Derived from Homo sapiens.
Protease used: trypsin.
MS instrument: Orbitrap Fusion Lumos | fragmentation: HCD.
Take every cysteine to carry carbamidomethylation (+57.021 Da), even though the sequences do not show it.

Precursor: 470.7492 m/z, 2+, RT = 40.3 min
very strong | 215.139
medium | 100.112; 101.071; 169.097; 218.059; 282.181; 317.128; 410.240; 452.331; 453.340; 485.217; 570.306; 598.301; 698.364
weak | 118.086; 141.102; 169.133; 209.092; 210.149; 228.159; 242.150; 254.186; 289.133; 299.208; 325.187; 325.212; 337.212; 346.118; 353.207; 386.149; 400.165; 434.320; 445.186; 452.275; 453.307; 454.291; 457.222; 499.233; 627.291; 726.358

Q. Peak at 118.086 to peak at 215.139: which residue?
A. The step is 97.053; proline (P) has residue mass 97.053 and matches it.

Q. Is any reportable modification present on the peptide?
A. No, there is none to report.

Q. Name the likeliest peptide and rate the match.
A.
1) CGVPAIQPV: 0.99

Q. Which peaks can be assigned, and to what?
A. 118.086 [y1 +V]; 215.139 [y2 +P]; 218.059 [b2 +CG]; 317.128 [b3 +V]; 485.217 [b5 +PA]; 598.301 [b6 +I]; 726.358 [b7 +Q]; 325.187 [y3-H2O]; 289.133 [a3]; 457.222 [a5]; 570.306 [a6]; 698.364 [a7]; 141.102 [internal PA-CO]; 169.097 [internal PA]; 242.150 [internal IQ]; 282.181 [internal PAI]; 410.240 [internal PAIQ]; 101.071 [immonium Q]

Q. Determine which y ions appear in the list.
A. y1 and y2.

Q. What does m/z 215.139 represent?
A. The peak at m/z 215.139 comes from y2, that is, the last 2 residues (PV), charge 1+.

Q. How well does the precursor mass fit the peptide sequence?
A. The calculated m/z is 470.7497, so the error is -1.0 ppm.

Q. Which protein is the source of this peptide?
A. Chymotrypsinogen B (P00767, Bos taurus), residues 1 to 9 (not unique: other genes encoding it, 1).